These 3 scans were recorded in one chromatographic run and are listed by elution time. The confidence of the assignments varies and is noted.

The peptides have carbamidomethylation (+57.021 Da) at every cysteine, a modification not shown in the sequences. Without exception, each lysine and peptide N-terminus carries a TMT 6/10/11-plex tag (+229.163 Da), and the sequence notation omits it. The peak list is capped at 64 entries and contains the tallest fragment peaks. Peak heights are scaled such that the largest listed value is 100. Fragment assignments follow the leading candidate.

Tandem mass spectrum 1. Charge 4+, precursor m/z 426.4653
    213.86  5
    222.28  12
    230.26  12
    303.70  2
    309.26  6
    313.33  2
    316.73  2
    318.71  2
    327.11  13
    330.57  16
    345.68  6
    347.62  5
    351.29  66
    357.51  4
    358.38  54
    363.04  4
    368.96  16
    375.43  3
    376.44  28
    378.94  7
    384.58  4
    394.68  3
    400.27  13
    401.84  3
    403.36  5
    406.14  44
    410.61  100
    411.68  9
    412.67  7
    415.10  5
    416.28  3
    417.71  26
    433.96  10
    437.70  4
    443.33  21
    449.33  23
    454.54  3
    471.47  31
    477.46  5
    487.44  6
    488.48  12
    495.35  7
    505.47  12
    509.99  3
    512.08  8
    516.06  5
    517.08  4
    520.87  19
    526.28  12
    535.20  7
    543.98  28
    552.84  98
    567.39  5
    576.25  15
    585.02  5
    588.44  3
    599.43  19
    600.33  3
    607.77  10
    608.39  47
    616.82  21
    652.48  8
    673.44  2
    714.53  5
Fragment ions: {"y1": 376.44, "y2": 505.47, "y3": 652.48, "y6++": 495.35, "y7++": 552.84, "y8++": 616.82, "y9++": 673.44, "b1": 358.38, "b2": 471.47, "b3": 599.43, "b4": 714.53, "b7++": 526.28, "y2-H2O": 487.44, "y7-H2O++": 543.98, "b3 M+1": 600.33}
Matches:
  QIQDAIDM[Oxidation]EK + a calcium ion in place of two protons (+37.947 Da) (site open): fairly high
Taxon: Mus musculus

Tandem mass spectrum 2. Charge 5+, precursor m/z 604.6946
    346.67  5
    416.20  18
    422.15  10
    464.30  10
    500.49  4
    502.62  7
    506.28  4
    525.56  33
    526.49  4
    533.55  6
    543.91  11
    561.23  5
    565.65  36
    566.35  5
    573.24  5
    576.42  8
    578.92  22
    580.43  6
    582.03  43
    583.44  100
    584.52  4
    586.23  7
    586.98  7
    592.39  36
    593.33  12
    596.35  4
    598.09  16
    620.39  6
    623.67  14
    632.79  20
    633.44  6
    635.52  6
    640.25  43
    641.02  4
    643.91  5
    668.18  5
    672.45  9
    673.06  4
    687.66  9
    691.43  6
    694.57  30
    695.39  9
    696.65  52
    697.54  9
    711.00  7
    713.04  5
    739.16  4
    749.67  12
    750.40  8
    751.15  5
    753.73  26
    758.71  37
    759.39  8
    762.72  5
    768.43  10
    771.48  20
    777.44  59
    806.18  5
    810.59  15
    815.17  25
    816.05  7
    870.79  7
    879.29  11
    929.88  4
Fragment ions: {"y3": 464.30, "y4": 592.39, "y5": 691.43, "y10++": 643.91, "y11++": 694.57, "y12++": 758.71, "y13++": 815.17, "y14++": 879.29, "b5++": 525.56, "b6++": 582.03, "b8++": 696.65, "y4 M+1": 593.33}
Matches:
  KMESDLTQLQTEVEEAVQECR, carrying a calcium ion in place of two protons (+37.947 Da) at an undetermined site: fairly high
Taxon: Mus musculus

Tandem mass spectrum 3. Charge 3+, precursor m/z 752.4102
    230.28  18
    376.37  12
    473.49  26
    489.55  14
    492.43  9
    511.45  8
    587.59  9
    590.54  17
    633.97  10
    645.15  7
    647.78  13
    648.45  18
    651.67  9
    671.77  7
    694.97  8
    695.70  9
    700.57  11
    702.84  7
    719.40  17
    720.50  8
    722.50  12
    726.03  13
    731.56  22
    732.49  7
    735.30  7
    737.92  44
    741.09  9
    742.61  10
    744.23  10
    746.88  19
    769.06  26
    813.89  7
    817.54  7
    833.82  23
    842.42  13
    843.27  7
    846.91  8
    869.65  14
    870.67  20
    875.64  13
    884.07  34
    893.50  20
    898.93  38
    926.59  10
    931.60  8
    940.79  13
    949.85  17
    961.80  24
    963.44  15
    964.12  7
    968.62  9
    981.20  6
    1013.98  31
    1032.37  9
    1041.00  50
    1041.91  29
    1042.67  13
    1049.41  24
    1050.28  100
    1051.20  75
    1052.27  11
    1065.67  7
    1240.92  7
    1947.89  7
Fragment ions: {"y1": 376.37, "y2": 489.55, "y3": 590.54, "y4": 719.40, "y5": 870.67, "y6++": 492.43, "y8": 1240.92, "y12++": 842.42, "y13++": 898.93, "y14++": 963.44, "b11++": 769.06, "b12++": 833.82, "b13++": 884.07, "b14++": 940.79, "b14-H2O++": 931.60, "precursor-H2O+++": 746.88, "y4 M+1": 720.50}
Matches:
  TELNQTVQELEETLK with a sodium ion in place of a proton (+21.982 Da) (unlocalised): low

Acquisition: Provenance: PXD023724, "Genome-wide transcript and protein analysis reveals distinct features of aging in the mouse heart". The sample was prepared from Mus musculus. Cross-sectional aging study of hearts from genetically diverse Diversity Outbred mice at 6, 12 and 18 months of age, combining transcriptome and TMT proteome data to find age-related changes and genetic loci modulating them. Ten mice of mixed age and sex were labelled per TMT 10-plex batch, and each batch was fractionated. Experimental condition: strain: Diversity Outbred; material: heart; mixed in run: 10 mice of ages 6, 12 and 18 months, both sexes. The protease here was trypsin. Measured on Orbitrap Fusion (CID). Fragment tolerance: 0.5 m/z.